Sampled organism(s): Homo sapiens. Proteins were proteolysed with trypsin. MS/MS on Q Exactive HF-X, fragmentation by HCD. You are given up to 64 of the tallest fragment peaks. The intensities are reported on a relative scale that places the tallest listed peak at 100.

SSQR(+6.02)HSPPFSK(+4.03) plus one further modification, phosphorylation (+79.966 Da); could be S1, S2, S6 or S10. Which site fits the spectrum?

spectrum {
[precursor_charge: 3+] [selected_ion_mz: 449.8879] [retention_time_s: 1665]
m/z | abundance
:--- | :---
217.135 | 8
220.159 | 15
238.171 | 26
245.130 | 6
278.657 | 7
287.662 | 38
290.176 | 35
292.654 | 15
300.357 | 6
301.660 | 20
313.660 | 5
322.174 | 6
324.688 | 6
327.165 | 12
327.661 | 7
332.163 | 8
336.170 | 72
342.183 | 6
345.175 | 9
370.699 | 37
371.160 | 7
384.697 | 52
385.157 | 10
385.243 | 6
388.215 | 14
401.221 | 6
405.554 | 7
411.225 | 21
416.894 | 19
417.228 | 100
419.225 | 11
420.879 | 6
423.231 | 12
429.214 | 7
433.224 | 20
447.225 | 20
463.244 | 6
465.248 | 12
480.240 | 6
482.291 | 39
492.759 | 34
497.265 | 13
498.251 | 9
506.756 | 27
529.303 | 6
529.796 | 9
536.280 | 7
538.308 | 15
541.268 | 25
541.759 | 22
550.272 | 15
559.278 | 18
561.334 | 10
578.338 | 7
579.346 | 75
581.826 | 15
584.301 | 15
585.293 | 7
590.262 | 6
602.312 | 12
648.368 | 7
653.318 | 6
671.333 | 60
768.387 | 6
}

Agreement with b5++ at 301.660, b4 at 465.248 and b5 at 602.312 is found for S6 but not for S2. ion(s): y5++ at 290.176, y4 at 482.291 and y5 at 579.346 | fits: S6 | does not fit: S10. Checked against b5++ at 301.660, b4 at 465.248 and b5 at 602.312: S6 fits, no fit for S1. Site = S6; peptide = SSQR(+6.02)HS(+79.97)PPFSK(+4.03).

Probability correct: 0.99
Fragment annotation:
- internal-PF-CO, 217.135
- y2-H2O, 220.159
- y2, 238.171
- internal-PF, 245.130
- y5++, 290.176
- b5-H2O++, 292.654
- b5++, 301.660
- y6-H3PO4++, 324.688
- internal-PFS, 332.163
- b6-H3PO4++, 336.170
- internal-PPF, 342.183
- b7-H3PO4++, 384.697
- b6++, 385.157
- y3, 385.243
- parent-H3PO4+++, 417.228
- y10+++, 420.879
- internal-PPFS, 429.214
- b8-H3PO4++, 433.224
- b4, 465.248
- y4, 482.291
- b9-H3PO4++, 506.756
- y9-H3PO4++, 538.308
- b10-H3PO4++, 550.272
- y5-H2O, 561.334
- y5, 579.346
- y10-H3PO4++, 581.826
- b5-H2O, 584.301
- b10-H2O++, 590.262
- b5, 602.312
- y6-H3PO4, 648.368
- b6-H3PO4, 671.333
- b7-H3PO4, 768.387